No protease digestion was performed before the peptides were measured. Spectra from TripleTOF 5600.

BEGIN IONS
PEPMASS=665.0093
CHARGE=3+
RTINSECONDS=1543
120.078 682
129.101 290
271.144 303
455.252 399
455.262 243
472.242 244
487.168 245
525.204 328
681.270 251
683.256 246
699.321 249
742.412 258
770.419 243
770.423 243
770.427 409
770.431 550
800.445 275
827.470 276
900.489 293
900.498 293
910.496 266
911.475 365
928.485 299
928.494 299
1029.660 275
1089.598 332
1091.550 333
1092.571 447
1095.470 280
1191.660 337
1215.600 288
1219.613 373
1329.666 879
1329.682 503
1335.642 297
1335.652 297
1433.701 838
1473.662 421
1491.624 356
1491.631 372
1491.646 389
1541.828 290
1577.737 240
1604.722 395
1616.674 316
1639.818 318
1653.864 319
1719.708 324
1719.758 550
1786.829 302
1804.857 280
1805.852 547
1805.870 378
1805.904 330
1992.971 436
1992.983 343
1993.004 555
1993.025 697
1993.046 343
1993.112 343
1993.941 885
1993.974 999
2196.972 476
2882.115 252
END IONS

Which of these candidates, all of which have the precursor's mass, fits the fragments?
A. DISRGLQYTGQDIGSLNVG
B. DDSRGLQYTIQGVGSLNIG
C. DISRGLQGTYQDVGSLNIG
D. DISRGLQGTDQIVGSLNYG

C, i.e. DISRGLQGTYQDVGSLNIG. b and y ions matched in the spectrum: 4 for A, 3 for B, 8 for C and 4 for D.

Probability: 99%
Assigned peaks: 472.242 b(4), 770.419 b(7), 928.485 b(9), 1091.550 b(10), 1219.613 b(11), 1433.701 b(13), 1577.737 b(15), 1804.857 b(17), 910.496 b(9)-H2O, 911.475 b(9)-NH3, 1473.662 b(14)-NH3, 1786.829 b(17)-H2O, 742.412 a(7), 900.489 a(9), 1993.004 parent, 1092.571 b(10) isotope, 1805.852 b(17) isotope, 1805.870 b(17) isotope